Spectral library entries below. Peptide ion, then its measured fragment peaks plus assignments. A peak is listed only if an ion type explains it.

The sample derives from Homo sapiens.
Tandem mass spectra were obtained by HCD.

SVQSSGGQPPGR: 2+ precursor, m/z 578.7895
1) 155.082	3 <internal PG>
2) 159.113	69 <a2>
3) 175.119	12 <y1>
4) 187.107	25 <b2>
5) 188.103	3 <internal QS-CO>
6) 198.087	7 <internal QS-H2O>
7) 216.098	9 <internal QS>
8) 228.134	5 <internal VQ>
9) 232.140	4 <y2>
10) 243.109	5 <internal GGQ>
11) 312.166	3 <y3-NH3>
12) 315.165	13 <b3>
13) 329.192	27 <y3>
14) 330.140	4 <internal SGGQ>
15) 384.188	3 <b4-H2O>
16) 402.196	3 <b4>
17) 408.233	6 <y4-H2O>
18) 409.218	22 <y4-NH3>
19) 426.245	97 <y4>
20) 476.732	38 <y10-H2O++>
21) 537.280	3 <y5-NH3>
22) 554.301	6 <y5>
23) 611.324	16 <y6>
24) 668.345	45 <y7>
25) 737.369	3 <y8-H2O>
26) 755.378	48 <y8>
27) 824.397	6 <y9-H2O>
28) 842.409	100 <y9>
29) 952.456	8 <y10-H2O>
30) 953.441	14 <y10-NH3>
31) 970.468	39 <y10>
Chance of being right: 99%

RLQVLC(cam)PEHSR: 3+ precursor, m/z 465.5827
1) 101.071	4 <imm Q>
2) 110.072	32 <imm H>
3) 133.043	73 <imm C(cam)>
4) 175.119	19 <y1>
5) 199.108	5 <internal PE-CO>
6) 227.104	3 <internal PE>
7) 262.152	6 <y2>
8) 270.193	4 <b2>
9) 313.155	27 <y5++>
10) 384.658	5 <y6-NH3++>
11) 393.171	4 <y6++>
12) 398.252	30 <b3>
13) 399.209	32 <y3>
14) 469.323	20 <a4>
15) 497.319	72 <b4>
16) 510.241	3 <y4-H2O>
17) 528.251	10 <y4>
18) 582.407	15 <a5>
19) 608.277	5 <y5-NH3>
20) 610.403	61 <b5>
21) 625.304	100 <y5>
22) 770.429	15 <b6>
23) 785.336	30 <y6>
Chance of being right: 99%

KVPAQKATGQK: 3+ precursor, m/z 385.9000
1) 84.045	10 <imm Q-NH3>
2) 84.082	70 <imm K-NH3>
3) 101.071	7 <imm Q>
4) 101.108	3 <a1>
5) 129.103	100 <y1-H2O>
6) 130.086	6 <y1-NH3>
7) 147.113	6 <y1>
8) 210.160	2 <b2-H2O>
9) 211.145	3 <b2-NH3>
10) 228.170	3 <b2>
11) 258.146	2 <y2-NH3>
12) 297.155	9 <internal PAQ>
13) 310.178	5 <y9+++>
14) 332.193	5 <y3>
15) 371.716	2 <y7-H2O++>
16) 372.204	8 <y7-NH3++>
17) 380.224	8 <p-NH3+++>
18) 416.238	3 <y8++>
19) 433.241	7 <y4>
20) 455.757	5 <y9-H2O++>
21) 456.255	10 <y9-NH3++>
22) 464.765	55 <y9++>
23) 504.275	11 <y5>
24) 514.300	2 <y10++>
25) 632.370	6 <y6>
26) 743.400	2 <y7-NH3>
27) 760.428	2 <y7>
28) 831.460	7 <y8>
29) 928.511	2 <y9>
Chance of being right: 99%

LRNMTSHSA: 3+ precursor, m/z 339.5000
1) 74.061	27 <imm T>
2) 86.097	61 <imm L/I>
3) 87.056	6 <imm N>
4) 90.056	13 <y1>
5) 104.054	42 <imm M>
6) 110.072	74 <imm H>
7) 177.087	12 <y2>
8) 197.103	4 <internal SH-CO>
9) 207.088	3 <internal SH-H2O>
10) 225.099	69 <internal SH>
11) 253.167	26 <b2-NH3>
12) 270.192	16 <b2>
13) 294.120	4 <internal SHS-H2O>
14) 296.136	14 <y3-H2O>
15) 308.135	9 <y6-H2O++>
16) 312.130	11 <internal SHS>
17) 314.146	25 <y3>
18) 326.146	19 <internal TSH>
19) 356.241	12 <a3>
20) 383.169	15 <y4-H2O>
21) 384.236	100 <b3>
22) 401.178	30 <y4>
23) 413.176	12 <internal TSHS>
24) 443.204	10 <y8-H2O++>
25) 452.209	5 <y8++>
26) 484.214	9 <y5-H2O>
27) 487.281	11 <a4>
28) 502.226	30 <y5>
29) 515.277	15 <b4>
Chance of being right: 90%

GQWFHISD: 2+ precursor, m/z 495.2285
1) 110.072	3 <imm H>
2) 134.045	6 <y1>
3) 159.092	18 <imm W>
4) 169.061	49 <b2-NH3>
5) 173.129	8 <internal IS-CO>
6) 186.088	84 <b2>
7) 201.124	5 <internal IS>
8) 221.077	21 <y2>
9) 251.151	7 <internal HI>
10) 285.136	6 <internal FH>
11) 334.163	5 <y3>
12) 372.168	5 <b3>
13) 402.690	5 <y6++>
14) 471.218	62 <y4>
15) 486.716	23 <p-NH3++>
16) 584.301	23 <internal WFHI>
17) 618.282	31 <y5>
18) 769.370	8 <b6>
19) 804.369	100 <y6>
Chance of being right: 99%